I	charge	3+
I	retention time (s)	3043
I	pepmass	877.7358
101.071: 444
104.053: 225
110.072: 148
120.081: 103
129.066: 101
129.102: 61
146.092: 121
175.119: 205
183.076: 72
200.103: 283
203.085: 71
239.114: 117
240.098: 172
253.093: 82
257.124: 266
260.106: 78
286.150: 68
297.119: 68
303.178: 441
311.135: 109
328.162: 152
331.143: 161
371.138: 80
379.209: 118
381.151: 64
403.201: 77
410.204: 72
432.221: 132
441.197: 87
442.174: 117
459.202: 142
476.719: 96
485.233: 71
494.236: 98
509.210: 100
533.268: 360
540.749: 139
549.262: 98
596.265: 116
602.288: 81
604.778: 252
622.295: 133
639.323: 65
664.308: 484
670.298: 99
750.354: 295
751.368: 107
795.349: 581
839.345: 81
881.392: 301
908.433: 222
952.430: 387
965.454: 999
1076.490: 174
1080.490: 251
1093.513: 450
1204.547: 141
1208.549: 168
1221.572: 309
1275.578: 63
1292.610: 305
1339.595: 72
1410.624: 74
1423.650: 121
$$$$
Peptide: IQHDQQMAQQMAQQGLMMTEQR
Estimated probability: 99%
Modifications: none
Chemical formula: C105H175N35O36S4
Matched intensity: 86%
Cleavages seen: 19 of 21
Measured neutral mass: 2630.186 Da
Fragment annotation: Imm-Q (101.071), Imm-M (104.053), Imm-H (110.072), y1 (175.119), internal AQ (200.103), internal MA (203.085), internal HD (253.093), internal QQ (257.124), internal QM (260.106), y2-NH3 (286.150), y2 (303.178), internal AQQ (328.162), internal QMA (331.143), b3 (379.209), internal QHD (381.151), y3 (432.221), b7^2 (441.197), internal QQMA (459.202), b8^2 (476.719), b4 (494.236), internal QHDQ (509.210), y4 (533.268), b9^2 (540.749), b10-NH3^2 (596.265), y10-H2O^2 (602.288), b10^2 (604.778), b5 (622.295), y5 (664.308), b11^2 (670.298), b6 (750.354), y6 (795.349), b7 (881.392), y7 (908.433), b8 (952.430), y8 (965.454), y9-NH3 (1076.490), b9 (1080.490), y9 (1093.513), y10-NH3 (1204.547), b10 (1208.549), y10 (1221.572), y11-NH3 (1275.578), y11 (1292.610), b11 (1339.595), b12 (1410.624), y12 (1423.650)

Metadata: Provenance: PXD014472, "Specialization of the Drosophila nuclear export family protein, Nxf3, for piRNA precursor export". Sample organism: Drosophila melanogaster. Sample conditions: strain: w1118; material: ovary; genotype: wild type (control); time: 3-5 days old; treatment: Nxf3 immunoprecipitation; extract: anti-Nxf3 immunoprecipitate, on-bead trypsin digest. Proteolysis was carried out with trypsin. The mass spectrometer used was Q Exactive HF, with HCD as the fragmentation method.